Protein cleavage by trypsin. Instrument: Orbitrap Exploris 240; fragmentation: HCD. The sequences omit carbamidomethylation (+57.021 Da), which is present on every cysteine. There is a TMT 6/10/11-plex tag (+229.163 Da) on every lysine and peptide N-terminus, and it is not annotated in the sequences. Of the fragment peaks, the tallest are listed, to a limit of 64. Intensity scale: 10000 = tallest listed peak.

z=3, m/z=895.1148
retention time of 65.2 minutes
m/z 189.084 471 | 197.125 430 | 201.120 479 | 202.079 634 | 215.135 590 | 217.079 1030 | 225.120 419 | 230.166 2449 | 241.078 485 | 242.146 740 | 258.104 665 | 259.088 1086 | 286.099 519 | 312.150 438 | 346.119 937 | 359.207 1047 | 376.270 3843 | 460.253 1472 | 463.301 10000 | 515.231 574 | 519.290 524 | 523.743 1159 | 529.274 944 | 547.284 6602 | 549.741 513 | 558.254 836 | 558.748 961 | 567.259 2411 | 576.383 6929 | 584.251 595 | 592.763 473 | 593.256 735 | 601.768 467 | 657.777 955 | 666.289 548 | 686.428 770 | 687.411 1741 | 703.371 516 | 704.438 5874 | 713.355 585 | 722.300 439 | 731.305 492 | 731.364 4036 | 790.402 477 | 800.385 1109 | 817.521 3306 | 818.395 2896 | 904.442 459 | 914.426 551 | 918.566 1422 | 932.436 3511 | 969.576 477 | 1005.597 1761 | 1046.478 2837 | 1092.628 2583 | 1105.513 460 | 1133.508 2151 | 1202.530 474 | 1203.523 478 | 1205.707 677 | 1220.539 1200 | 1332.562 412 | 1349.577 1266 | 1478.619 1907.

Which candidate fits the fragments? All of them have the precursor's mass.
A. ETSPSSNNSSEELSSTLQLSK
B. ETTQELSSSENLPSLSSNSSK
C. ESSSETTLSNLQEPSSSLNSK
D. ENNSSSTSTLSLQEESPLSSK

A, sequence ETSPSSNNSSEELSSTLQLSK.

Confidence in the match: 0.99
Interpreted peaks:
y1	376.270
y2	463.301
y3	576.383
y4	704.438
y5	817.521
y6	918.566
y7	1005.597
y8	1092.628
y9	1205.707
b1	359.207
b2	460.253
b3	547.284
b5	731.364
b6	818.395
b7	932.436
b8	1046.478
b9	1133.508
b10	1220.539
b11	1349.577
b12	1478.619
y4-H2O	686.428
y4-NH3	687.411
b3-H2O	529.274
b5-H2O	713.355
b6-H2O	800.385
b7-H2O	914.426
b10-H2O	1202.530
b11-NH3	1332.562
a3	519.290
a5	703.371
a6	790.402
a7	904.442
a9	1105.513
internal-TS	189.084
internal-TL-H2O	197.125
internal-LS	201.120
internal-SN	202.079
internal-TL	215.135
internal-SE	217.079
internal-EE-H2O	241.078
internal-LQ	242.146
internal-EE	259.088
internal-SEE	346.119
cleaved tag	230.166
b10-H2O isotope	1203.523